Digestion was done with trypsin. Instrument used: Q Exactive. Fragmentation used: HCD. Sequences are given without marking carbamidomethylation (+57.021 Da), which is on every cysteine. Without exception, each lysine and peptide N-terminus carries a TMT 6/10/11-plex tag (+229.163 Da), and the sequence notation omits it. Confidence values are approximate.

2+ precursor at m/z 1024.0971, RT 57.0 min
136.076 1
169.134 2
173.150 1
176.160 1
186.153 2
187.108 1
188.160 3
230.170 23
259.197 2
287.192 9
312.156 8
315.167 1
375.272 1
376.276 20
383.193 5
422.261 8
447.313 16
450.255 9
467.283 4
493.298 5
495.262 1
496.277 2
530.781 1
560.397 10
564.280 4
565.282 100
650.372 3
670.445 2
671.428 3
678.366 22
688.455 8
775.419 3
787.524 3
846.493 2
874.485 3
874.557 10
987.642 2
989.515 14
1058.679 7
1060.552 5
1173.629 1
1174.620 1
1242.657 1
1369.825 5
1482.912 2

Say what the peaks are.
| m/z | ion |
|---|---|
| 376.276 | y1 +K |
| 447.313 | y2 +A |
| 560.397 | y3 +L |
| 688.455 | y4 +Q |
| 787.524 | y5 +V |
| 874.557 | y6 +S |
| 987.642 | y7 +I |
| 1058.679 | y8 +A |
| 1369.825 | y11 +PVD |
| 1482.912 | y12 +L |
| 287.192 | b1 +G |
| 450.255 | b2 +Y |
| 565.282 | b3 +D |
| 678.366 | b4 +L |
| 775.419 | b5 +P |
| 874.485 | b6 +V |
| 989.515 | b7 +D |
| 1060.552 | b8 +A |
| 1173.629 | b9 +I |
| 670.445 | y4-H2O |
| 671.428 | y4-NH3 |
| 1242.657 | b10-H2O |
| 259.197 | a1 |
| 422.261 | a2 |
| 650.372 | a4 |
| 846.493 | a6 |
| 187.108 | internal SV |
| 312.156 | internal PVD |
| 315.167 | internal SVQ |
| 383.193 | internal PVDA |
| 496.277 | internal PVDAI |
| 136.076 | Imm-Y |
| 230.170 | cleaved tag |

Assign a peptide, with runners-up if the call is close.
GYDLPVDAISVQLAK
Estimated confidence: 99%